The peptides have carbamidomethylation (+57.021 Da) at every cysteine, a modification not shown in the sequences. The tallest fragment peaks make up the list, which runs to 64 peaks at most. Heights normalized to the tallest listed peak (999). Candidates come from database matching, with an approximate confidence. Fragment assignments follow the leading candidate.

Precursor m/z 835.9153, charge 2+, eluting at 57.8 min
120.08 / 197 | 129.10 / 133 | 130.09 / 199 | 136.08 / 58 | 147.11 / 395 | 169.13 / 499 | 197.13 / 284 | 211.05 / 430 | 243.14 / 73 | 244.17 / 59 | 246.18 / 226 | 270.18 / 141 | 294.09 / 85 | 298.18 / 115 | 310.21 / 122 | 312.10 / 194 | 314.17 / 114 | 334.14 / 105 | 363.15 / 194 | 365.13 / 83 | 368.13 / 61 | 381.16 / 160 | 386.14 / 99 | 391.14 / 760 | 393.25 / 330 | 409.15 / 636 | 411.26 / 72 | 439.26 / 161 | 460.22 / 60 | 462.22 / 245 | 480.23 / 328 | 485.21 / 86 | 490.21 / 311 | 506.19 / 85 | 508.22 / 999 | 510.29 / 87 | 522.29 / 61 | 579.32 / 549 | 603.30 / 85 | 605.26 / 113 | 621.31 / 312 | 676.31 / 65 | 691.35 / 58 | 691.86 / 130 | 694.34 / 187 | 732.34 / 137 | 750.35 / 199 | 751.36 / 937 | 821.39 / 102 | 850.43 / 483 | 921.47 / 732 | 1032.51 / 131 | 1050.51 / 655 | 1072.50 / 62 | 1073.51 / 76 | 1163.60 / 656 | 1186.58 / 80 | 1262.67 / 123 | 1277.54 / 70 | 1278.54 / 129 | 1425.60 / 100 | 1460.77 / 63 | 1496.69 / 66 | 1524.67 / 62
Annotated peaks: none made
Candidates: no confident match
Observed mass: 1669.816 Da

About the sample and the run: The specimen is from Homo sapiens. enzyme=trypsin. MS/MS on Q Exactive, fragmentation by HCD.